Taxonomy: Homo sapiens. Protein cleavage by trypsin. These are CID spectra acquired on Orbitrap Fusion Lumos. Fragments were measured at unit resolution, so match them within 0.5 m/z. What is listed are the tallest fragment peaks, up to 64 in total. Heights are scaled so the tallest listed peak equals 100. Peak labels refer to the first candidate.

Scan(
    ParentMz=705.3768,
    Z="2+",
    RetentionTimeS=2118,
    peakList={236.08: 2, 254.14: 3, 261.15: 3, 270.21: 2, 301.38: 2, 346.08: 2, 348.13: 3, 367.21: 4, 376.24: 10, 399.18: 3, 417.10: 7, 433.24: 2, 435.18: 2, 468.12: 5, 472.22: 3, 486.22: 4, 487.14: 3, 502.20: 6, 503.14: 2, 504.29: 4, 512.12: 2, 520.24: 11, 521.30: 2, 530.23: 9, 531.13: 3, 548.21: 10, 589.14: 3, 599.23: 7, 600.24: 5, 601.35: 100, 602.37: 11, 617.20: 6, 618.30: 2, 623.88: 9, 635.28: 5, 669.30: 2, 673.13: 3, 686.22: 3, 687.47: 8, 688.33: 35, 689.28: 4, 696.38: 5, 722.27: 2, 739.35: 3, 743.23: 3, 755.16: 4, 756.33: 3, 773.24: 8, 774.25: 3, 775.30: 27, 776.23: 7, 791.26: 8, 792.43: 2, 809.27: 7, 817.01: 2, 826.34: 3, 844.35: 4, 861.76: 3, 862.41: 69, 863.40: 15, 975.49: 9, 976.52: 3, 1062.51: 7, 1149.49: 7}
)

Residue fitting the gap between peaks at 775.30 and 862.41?
The interval measures 87.11 and matches serine (S), residue mass 87.03.

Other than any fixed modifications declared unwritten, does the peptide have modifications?
Yes - a TMT 6/10/11-plex tag on K11.

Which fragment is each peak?
376.24 [y(1)+], 504.29 [y(2)+], 601.35 [y(3)+], 688.33 [y(4)+], 775.30 [y(5)+], 862.41 [y(6)+], 975.49 [y(7)+], 1062.51 [y(8)+], 1149.49 [y(9)+], 623.88 [y(10)++], 261.15 [b(2)+], 348.13 [b(3)+], 435.18 [b(4)+], 548.21 [b(5)+], 635.28 [b(6)+], 722.27 [b(7)+], 809.27 [b(8)+], 486.22 [y(2)-H2O+], 844.35 [y(6)-H2O+], 417.10 [b(4)-H2O+], 530.23 [b(5)-H2O+], 617.20 [b(6)-H2O+], 791.26 [b(8)-H2O+], 520.24 [a(5)+], 531.13 [b(5)-H2O+ isotope], 602.37 [y(3)+ isotope], 618.30 [b(6)-H2O+ isotope], 689.28 [y(4)+ isotope], 776.23 [y(5)+ isotope], 792.43 [b(8)-H2O+ isotope], 863.40 [y(6)+ isotope], 976.52 [y(7)+ isotope]

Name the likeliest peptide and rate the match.
YPSSISSSPQK(+229.16) - almost certain